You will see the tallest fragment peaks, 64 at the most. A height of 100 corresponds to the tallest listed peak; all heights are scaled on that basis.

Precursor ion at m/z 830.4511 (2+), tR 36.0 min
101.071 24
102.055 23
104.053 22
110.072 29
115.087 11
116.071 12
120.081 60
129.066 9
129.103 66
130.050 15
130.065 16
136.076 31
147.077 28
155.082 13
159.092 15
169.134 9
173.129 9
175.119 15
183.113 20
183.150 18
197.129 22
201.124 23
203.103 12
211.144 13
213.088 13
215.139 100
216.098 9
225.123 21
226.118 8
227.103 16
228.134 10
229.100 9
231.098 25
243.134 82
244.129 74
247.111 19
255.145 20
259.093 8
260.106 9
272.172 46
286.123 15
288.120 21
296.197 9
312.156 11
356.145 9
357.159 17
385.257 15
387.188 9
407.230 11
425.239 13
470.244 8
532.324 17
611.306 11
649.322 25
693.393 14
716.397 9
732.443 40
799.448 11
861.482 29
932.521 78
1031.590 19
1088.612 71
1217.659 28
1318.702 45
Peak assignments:
- y1 +R, 175.119
- y2 +P, 272.172
- y3 +L, 385.257
- y4 +F, 532.324
- y6 +SL, 732.443
- y7 +E, 861.482
- y8 +A, 932.521
- y9 +V, 1031.590
- y10 +G, 1088.612
- y11 +E, 1217.659
- y12 +T, 1318.702
- b2 +EL, 243.134
- y2-NH3, 255.145
- b2-H2O, 225.123
- b4-H2O, 425.239
- b6-H2O, 611.306
- a1, 102.055
- a2, 215.139
- VT-CO internal, 173.129
- VT-H2O internal, 183.113
- LP-CO internal, 183.150
- VT internal, 201.124
- TE-CO internal, 203.103
- LP internal, 211.144
- TE-H2O internal, 213.088
- GVA internal, 228.134
- TE internal, 231.098
- TEG internal, 288.120
- VTEG internal, 387.188
- imm. F, 120.081
Best hit: ELVTEGVAESLFLPR
Probability: 99%
Also possible: n/a
Modifications: none | Elemental formula: C75H122N18O24 | Calculated mass: 1658.8879 Da | Matched intensity: 60% | Species: Homo sapiens | Order taken from the database: E1-L2, S10-L11

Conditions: Organism(s): Homo sapiens. Experimental condition: strain: EBV-transformed B-lymphoblastoid cell line; material: cells; medium: RPMI with 10% fetal calf serum; extract: HLA-DQ bound peptides, anti-DQ affinity purification and acid elution; method: nano-LC C18, Q Exactive data-dependent acquisition, positive mode. The experiment used HCD for fragmentation.